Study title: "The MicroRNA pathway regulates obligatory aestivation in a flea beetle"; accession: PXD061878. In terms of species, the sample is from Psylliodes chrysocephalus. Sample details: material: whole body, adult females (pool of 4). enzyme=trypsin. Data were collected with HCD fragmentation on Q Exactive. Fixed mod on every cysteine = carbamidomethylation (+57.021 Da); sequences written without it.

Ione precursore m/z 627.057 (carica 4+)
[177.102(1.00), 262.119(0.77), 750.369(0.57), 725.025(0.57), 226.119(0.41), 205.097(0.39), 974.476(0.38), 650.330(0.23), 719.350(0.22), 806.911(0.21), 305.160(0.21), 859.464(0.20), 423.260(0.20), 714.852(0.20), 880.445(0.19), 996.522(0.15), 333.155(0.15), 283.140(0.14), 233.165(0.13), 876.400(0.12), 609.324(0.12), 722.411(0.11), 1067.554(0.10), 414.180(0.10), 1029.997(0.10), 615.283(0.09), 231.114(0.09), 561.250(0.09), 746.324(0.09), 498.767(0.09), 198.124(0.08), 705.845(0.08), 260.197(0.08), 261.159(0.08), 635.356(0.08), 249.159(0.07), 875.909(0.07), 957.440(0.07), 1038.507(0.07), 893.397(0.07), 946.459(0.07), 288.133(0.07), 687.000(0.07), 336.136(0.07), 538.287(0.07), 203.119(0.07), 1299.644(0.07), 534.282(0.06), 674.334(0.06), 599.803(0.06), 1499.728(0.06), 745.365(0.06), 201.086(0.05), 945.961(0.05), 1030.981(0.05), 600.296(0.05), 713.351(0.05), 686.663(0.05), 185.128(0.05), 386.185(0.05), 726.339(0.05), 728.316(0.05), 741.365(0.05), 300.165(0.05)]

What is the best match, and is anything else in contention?
  GFGAPQGMFLAETMAHHIADYLK (99%)

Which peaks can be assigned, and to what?
m/z 177.102: a2
m/z 262.119: b3
m/z 750.369: y13 2+
m/z 725.025: y19 3+
m/z 226.119: int. PQ
m/z 205.097: b2
m/z 974.476: y17 2+
m/z 650.330: y11 2+
m/z 806.911: y14 2+
m/z 305.160: a4
m/z 859.464: y7
m/z 423.260: y3
m/z 714.852: y12 2+
m/z 880.445: y15 2+
m/z 996.522: y8
m/z 333.155: b4
m/z 283.140: int. PQG
m/z 233.165: int. FL-CO
m/z 609.324: y5
m/z 722.411: y6
m/z 1067.554: y9
m/z 414.180: int. PQGM
m/z 1029.997: y18-NH3 2+
m/z 615.283: b7
m/z 561.250: int. PQGMF
m/z 746.324: b8
m/z 498.767: y8 2+
m/z 198.124: int. PQ-CO
m/z 705.845: y12-H2O 2+
m/z 260.197: y2
m/z 261.159: int. FL
m/z 1038.507: y18 2+
m/z 893.397: b9
m/z 946.459: y16 2+ iso1
m/z 336.136: int. GMF
m/z 538.287: y4
m/z 1299.644: y11
m/z 534.282: y9 2+
m/z 674.334: int. PQGMFL
m/z 599.803: y10 2+
m/z 1499.728: y13
m/z 201.086: int. AE
m/z 945.961: y16 2+
m/z 185.128: int. LA
m/z 728.316: b8-H2O
m/z 741.365: y13-H2O 2+

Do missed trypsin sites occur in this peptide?
No.

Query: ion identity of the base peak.
Peak at m/z 177.102, assigned a2: the first 2 residues (GF), charge 1+, minus CO.

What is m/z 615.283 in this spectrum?
The identity of the m/z 615.283 peak is b7: the first 7 residues (GFGAPQG), charge 1+.

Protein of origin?
Xanthine dehydrogenase (PSYICH_LOCUS2700, A0A9P0CN84), residues 933 to 955.